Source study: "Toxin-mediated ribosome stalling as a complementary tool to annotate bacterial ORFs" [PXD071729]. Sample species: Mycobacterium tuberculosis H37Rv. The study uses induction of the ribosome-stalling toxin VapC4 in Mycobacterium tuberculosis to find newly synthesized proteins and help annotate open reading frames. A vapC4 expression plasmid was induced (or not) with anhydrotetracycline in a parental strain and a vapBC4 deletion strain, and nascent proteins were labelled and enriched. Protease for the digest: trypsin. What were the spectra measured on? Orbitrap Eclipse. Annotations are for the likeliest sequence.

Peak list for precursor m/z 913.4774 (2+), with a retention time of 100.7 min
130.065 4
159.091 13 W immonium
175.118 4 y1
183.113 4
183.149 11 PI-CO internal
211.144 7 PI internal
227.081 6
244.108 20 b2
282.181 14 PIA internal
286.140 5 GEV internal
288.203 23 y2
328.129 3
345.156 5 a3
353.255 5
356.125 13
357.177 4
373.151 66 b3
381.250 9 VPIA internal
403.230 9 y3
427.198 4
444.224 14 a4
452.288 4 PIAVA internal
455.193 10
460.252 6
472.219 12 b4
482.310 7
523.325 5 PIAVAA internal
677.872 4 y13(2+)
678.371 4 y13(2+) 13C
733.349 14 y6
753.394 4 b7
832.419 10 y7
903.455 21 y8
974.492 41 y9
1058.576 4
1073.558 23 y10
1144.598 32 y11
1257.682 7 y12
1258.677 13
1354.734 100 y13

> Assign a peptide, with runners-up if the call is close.
* WGEVPIAVAAVTNDDLR (0.99)